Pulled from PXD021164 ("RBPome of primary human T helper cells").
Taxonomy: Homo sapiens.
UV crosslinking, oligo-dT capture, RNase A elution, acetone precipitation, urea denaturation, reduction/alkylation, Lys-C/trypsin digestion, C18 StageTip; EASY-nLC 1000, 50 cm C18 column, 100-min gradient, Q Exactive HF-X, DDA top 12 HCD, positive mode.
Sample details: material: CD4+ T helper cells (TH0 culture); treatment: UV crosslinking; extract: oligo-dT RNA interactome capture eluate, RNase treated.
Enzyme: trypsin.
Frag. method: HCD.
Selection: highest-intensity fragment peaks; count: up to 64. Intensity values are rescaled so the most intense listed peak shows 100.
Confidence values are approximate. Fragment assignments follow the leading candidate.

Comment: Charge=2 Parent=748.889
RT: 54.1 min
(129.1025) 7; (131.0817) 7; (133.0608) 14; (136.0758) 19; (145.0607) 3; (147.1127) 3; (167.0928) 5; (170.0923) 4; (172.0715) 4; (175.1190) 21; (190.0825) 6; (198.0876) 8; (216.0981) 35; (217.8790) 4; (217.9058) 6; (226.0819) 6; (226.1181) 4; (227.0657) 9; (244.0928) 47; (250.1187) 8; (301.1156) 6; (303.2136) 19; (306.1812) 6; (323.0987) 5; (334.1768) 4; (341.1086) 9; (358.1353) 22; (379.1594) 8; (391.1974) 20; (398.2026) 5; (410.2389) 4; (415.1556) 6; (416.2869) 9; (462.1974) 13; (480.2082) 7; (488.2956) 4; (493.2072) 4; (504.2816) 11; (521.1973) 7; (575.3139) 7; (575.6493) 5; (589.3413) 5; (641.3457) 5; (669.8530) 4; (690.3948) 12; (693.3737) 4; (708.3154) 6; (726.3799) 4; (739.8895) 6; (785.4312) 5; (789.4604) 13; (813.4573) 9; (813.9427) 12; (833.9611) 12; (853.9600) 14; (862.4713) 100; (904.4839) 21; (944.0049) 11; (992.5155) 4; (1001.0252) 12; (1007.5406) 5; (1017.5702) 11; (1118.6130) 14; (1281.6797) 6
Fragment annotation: 147.1127: y1 +K; 303.2136: y2 +R; 488.2956: y4 +GQ; 589.3413: y5 +T; 690.3948: y6 +T; 789.4604: y7 +V; 904.4839: y8 +D; 1017.5702: y9 +L; 1118.6130: y10 +T; 1281.6797: y11 +Y; 641.3457: y11++; 669.8530: y12++ +G; 216.0981: b2 +[Carbamidomethyl]-TG; 379.1594: b3 +Y; 480.2082: b4 +T; 708.3154: b6 +LD; 129.1025: y1-H2O; 198.0876: b2-H2O; 462.1974: b4-H2O; 131.0817: a1; 739.8895: parent-H2O++; 136.0758: Imm-Y
Potential peptides:
1. [Carbamidomethyl]-TGYTLDVTTGQRK [85%]
Molecular formula: C63H105N19O23; Theoretical neutral mass: 1495.7631 Da; Matched intensity: 34%; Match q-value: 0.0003; Neutral mass: 1495.763 Da; Residues the ladder does not order: G10-Q11